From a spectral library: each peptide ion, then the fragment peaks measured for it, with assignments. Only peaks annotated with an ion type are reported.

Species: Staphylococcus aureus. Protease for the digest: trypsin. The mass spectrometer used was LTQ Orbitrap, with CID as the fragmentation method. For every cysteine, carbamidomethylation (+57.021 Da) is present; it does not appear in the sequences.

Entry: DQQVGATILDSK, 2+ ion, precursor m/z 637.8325
226.08	2	b2-H2O
234.14	5	y2
244.09	9	b2
349.17	11	y3
355.13	2	b3-NH3
372.15	20	b3
443.22	4	a4
453.21	3	b4-H2O
454.19	4	b4-NH3
462.26	11	y4
471.22	41	b4
507.29	5	y10-H2O 2+
511.22	2	b5-NH3
516.29	8	y10 2+
528.24	5	b5
575.34	6	y5
582.25	4	b6-NH3
599.28	8	b6
628.83	26	precursor-H2O 2+
676.39	21	y6
700.33	3	b7
747.42	10	y7
786.44	2	y8-H2O
795.40	7	b8-H2O
804.45	100	y8
813.41	5	b8
903.51	43	y9
908.48	4	b9-H2O
926.49	11	b9
1014.55	3	y10-NH3
1031.57	32	y10
1041.52	11	b10
1128.56	2	b11
Reliability: 0.99

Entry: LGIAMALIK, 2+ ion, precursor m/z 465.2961
147.11	2	y1
171.11	6	b2
242.15	2	int GIA
260.20	5	y2
284.20	14	b3
327.24	6	a4
355.23	10	b4
373.28	4	y3
380.24	42	y7 2+
444.32	10	y4
456.29	4	precursor-H2O 2+
486.27	4	b5
557.31	3	b6
575.36	32	y5
646.40	100	y6
670.40	8	b7
759.48	33	y7
783.48	13	b8
816.50	30	y8
Reliability: 0.99

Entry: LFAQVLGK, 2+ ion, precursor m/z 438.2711
187.11	5	y2-NH3
204.13	7	y2
233.17	33	a2
261.16	26	b2
317.22	3	y3
332.20	3	b3
381.73	2	y7 2+
416.29	3	y4
429.76	2	precursor-NH3 2+
544.35	7	y5
559.32	3	b5
615.38	100	y6
655.38	2	b6-NH3
672.41	9	b6
762.45	9	y7
Reliability: 0.99

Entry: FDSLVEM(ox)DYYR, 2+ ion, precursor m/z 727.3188
263.10	4	b2
332.12	6	b3-H2O
338.18	6	y2
350.14	6	b3
435.22	4	a4
445.21	10	b4-H2O
463.22	5	b4
501.25	5	y3
534.29	5	a5
544.28	6	b5-H2O
562.29	14	b5
587.27	5	y9-H2O 2+
596.27	16	y9 2+
616.27	9	y4
691.33	6	b6
695.32	6	precursor-CH4SO 2+
718.32	37	precursor-H2O 2+
763.31	21	y5
838.37	5	b7
874.34	4	y6-H2O
892.35	100	y6
953.40	4	b8
991.42	52	y7
1104.50	10	y8
1116.46	8	b9
1191.54	12	y9
1279.52	6	b10
Reliability: 0.99

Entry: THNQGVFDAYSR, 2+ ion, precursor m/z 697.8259
239.11	23	b2
262.15	3	y2
353.16	6	b3
425.21	4	y3
481.22	10	b4
496.25	24	y4
538.24	3	b5
611.28	9	y5
619.30	3	b6-H2O
620.28	3	b6-NH3
637.31	21	b6
647.30	13	y11 2+
647.80	14	y11 2+ isotope
688.82	19	precursor-H2O 2+
689.31	44	precursor-NH3 2+
758.35	29	y6
784.37	6	b7
857.41	6	y7
899.40	18	b8
914.44	41	y8
970.44	4	b9
1025.47	8	y9-NH3
1042.49	26	y9
1133.50	6	b10
1139.51	5	y10-NH3
1156.54	100	y10
Reliability: 0.99